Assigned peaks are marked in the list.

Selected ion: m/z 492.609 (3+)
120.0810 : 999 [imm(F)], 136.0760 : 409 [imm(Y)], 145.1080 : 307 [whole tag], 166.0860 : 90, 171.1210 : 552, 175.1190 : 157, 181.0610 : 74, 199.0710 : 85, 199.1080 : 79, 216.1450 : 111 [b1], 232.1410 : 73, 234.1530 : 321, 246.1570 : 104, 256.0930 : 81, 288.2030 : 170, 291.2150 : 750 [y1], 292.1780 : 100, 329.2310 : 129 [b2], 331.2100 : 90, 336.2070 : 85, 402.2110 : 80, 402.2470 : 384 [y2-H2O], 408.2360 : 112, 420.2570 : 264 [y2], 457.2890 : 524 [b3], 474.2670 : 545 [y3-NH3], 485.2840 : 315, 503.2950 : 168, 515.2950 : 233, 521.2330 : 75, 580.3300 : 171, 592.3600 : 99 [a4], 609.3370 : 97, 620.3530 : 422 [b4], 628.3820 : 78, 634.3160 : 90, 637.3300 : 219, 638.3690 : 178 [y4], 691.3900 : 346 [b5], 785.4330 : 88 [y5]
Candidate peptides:
1) [iTRAQ4plex]-ALQYAFFAEK[iTRAQ4plex] (prob. 0.99)
Modified residues: an iTRAQ 4-plex tag on the N-terminus and an iTRAQ 4-plex tag on K10 | Intensity explained: 60% | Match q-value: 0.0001 | From protein: Peroxisomal bifunctional enzyme (Ehhadh, Q9DBM2) | Residues: 265-274 | Protein's organism: Mus musculus | Precursor neutral mass: 1474.805 Da | Residues the ladder does not order: F7-A8

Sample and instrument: Sample from Mus musculus. Conditions of this sample: material: sperm; itraq mix: Cmtm4 knockout and wild type. The peptides result from digestion with trypsin. What were the spectra measured on? Q Exactive.